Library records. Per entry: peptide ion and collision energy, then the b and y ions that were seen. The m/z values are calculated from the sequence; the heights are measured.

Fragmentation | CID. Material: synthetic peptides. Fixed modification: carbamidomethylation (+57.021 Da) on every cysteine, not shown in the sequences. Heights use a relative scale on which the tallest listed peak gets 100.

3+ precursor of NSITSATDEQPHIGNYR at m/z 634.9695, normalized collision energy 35
202.082 2 b2
315.166 13 b3
380.198 1 y6^2
416.214 5 b4
428.725 3 y7^2
452.225 1 y3
492.754 2 y8^2
503.246 1 b5
509.247 1 y4
557.275 4 y9^2
574.283 4 b6
614.789 7 y10^2
622.331 1 y5
641.289 1 b12^2
665.313 17 y11^2
675.331 4 b7
700.831 12 y12^2
726.342 1 b14^2
744.347 26 y13^2
790.358 1 b8
794.871 100 y14^2
851.413 27 y15^2
856.442 1 y7
864.895 1 b16^2
894.929 1 y16^2
919.400 1 b9
984.501 1 y8
1047.459 1 b10
1113.544 1 y9

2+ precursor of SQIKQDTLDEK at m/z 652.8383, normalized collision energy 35
216.098 35 b2
276.155 50 y2
293.171 1 b5^2
329.182 20 b3
391.182 14 y3
457.277 3 b4
488.751 6 y8^2
504.266 7 y4
515.264 3 b9^2
545.293 26 y9^2
585.336 13 b5
605.314 52 y5
609.322 3 y10^2
700.362 44 b6
720.341 24 y6
801.410 5 b7
848.400 54 y7
914.494 14 b8
976.495 69 y8
1029.521 100 b9
1089.579 37 y9
1158.564 18 b10

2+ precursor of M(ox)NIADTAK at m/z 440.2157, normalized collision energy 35
147.113 5 y1
218.150 3 y2
253.134 1 y5^2
262.086 23 b2
319.198 21 y3
375.170 38 b3
434.225 27 y4
446.207 1 b4
505.262 100 y5
561.234 9 b5
618.346 87 y6
662.281 22 b6
732.389 10 y7
733.319 6 b7

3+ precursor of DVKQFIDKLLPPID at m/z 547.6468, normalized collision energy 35
215.103 1 b2
236.132 1 b4^2
247.129 1 y2
343.198 1 b3
344.182 1 y3
366.208 1 b6^2
398.252 1 y7^2
441.234 34 y4
455.766 1 y8^2
471.256 1 b4
487.769 1 b8^2
512.308 1 y9^2
554.318 1 y5
600.853 100 b10^2
618.325 1 b5
649.379 6 b11^2
649.871 6 y11^2
667.403 1 y6
697.906 3 b12^2
713.919 1 y12^2
731.409 1 b6
754.448 30 b13^2
763.453 1 y13^2
795.497 1 y7
846.436 1 b7
910.524 1 y8
974.531 1 b8
1023.608 1 y9
1087.615 1 b9
1200.699 1 b10
1297.751 1 b11